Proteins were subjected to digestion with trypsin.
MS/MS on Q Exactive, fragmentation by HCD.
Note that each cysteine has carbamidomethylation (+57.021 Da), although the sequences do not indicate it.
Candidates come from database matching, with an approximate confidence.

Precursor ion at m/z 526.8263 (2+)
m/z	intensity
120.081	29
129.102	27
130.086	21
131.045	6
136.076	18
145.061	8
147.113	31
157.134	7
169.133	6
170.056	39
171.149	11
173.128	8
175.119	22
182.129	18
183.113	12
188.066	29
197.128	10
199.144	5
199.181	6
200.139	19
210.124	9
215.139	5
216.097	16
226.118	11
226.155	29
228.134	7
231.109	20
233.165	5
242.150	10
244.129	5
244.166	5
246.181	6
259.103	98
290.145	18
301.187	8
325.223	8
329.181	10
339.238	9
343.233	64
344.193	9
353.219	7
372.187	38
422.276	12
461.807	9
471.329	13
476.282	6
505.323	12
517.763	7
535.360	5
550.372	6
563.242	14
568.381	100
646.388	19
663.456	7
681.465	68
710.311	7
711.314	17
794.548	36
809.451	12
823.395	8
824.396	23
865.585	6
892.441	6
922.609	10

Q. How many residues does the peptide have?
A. 10 residues.

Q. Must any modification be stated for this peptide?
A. Yes. On the peptide: carbamylation on the N-terminus.

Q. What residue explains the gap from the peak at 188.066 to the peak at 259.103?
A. The residue matching the gap of 71.037 is alanine (A), residue mass 71.037.

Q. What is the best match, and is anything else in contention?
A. {"[Carbamyl]-SGAILPKPVK": 0.90}

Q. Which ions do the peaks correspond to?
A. 147.11: y1+, 246.18: y2+, 343.23: y3+, 471.33: y4+, 568.38: y5+, 681.47: y6+, 794.55: y7+, 865.59: y8+, 922.61: y9+, 461.81: y9++, 131.05: b1+, 188.07: b2+, 259.10: b3+, 372.19: b4+, 129.10: y1-H2O+, 130.09: y1-NH3+, 325.22: y3-H2O+, 170.06: b2-H2O+, 231.11: a3+, 344.19: a4+, 169.13: PV-CO internal, 197.13: PV internal, 226.16: PK internal, 242.15: GAI internal, 339.24: LPK internal, 422.28: PKPV internal

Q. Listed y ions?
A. y1, y2, y3, y4, y5, y6, y7, y8 and y9.

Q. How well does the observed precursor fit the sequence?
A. Calculated m/z 526.8268 implies an error of -0.9 ppm.